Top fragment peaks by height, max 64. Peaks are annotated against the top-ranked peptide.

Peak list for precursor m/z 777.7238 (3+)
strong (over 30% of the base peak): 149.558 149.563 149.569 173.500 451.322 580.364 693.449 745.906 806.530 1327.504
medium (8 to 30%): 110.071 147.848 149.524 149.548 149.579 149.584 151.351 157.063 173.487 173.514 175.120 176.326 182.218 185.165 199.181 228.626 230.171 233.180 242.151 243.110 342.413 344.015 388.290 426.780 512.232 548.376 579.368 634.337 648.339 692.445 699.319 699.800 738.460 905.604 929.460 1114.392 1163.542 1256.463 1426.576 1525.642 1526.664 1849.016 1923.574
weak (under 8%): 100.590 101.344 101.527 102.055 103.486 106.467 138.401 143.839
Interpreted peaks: [(102.055, "immonium E"), (110.071, "immonium H"), (451.322, "y1"), (580.364, "y2"), (693.449, "y3"), (806.530, "y4"), (905.604, "y5"), (1256.463, "b12"), (1327.504, "b13"), (1426.576, "b14"), (1525.642, "b15")]
Sequence: VNEDSGDTHGEDAVVILEK(+304.21)
Confidence: 0.90
Alternative assignments: none found
Calculated monoisotopic mass: 2330.1562 Da
Mass error: -2.9 ppm
Intensity explained: 30%
Backbone bonds with an ion: 7 of 18
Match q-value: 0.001
From protein: m7GpppX diphosphatase (Dcps, Q9DAR7)
Species: Mus musculus
Measured neutral mass: 2330.150 Da

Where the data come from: Biological source: Mus musculus. Peptides were generated by digestion with trypsin. These are HCD spectra acquired on Orbitrap Fusion.